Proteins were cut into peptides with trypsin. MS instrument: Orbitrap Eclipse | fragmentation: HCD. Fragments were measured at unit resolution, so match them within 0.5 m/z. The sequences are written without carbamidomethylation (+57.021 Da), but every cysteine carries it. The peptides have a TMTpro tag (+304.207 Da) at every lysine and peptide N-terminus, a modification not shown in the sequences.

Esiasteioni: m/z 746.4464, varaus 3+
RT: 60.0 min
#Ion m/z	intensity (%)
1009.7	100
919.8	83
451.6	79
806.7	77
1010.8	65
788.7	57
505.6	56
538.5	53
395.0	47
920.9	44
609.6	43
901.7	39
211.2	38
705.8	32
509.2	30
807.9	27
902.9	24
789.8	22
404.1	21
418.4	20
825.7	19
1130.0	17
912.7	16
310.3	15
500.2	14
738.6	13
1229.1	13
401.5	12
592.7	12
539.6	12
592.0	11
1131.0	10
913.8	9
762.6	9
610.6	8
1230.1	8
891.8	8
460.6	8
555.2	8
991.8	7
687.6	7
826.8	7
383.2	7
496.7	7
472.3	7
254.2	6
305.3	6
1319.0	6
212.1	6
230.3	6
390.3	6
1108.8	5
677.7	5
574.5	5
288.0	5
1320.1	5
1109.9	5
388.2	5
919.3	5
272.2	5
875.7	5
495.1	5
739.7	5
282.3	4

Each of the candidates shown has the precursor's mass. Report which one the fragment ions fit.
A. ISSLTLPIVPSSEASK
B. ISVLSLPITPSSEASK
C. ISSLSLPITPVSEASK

Selected: A, ISSLTLPIVPSSEASK. Matched b and y ions stand at 19 for A, 11 for B and 10 for C.

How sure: 99%
Peak labels:
  1009.7 y(7)
  919.8 b(6)
  451.6 y(1)
  806.7 b(5)
  1010.8 y(7) M+1
  788.7 b(5)-H2O
  505.6 b(2)
  538.5 y(2)
  920.9 b(6) M+1
  609.6 y(3)
  901.7 b(6)-H2O or y(15)-H2O²⁺
  705.8 b(4)
  509.2 b(7)²⁺
  807.9 b(5) M+1
  789.8 b(5)-H2O M+1
  404.1 b(5)²⁺
  418.4 b(1)
  825.7 y(5)
  1130.0 b(8)
  912.7 y(6)
  738.6 y(4)
  1229.1 b(9)
  592.7 b(3)
  539.6 y(2) M+1
  1131.0 b(8) M+1
  913.8 y(6) M+1
  610.6 y(3) M+1
  1230.1 b(9) M+1
  891.8 a(6)
  555.2 y(8)²⁺
  991.8 y(7)-H2O
  687.6 b(4)-H2O
  826.8 y(5) M+1
  1319.0 y(10)
  1108.8 y(8)
  677.7 a(4)
  1320.1 y(10) M+1
  739.7 y(4) M+1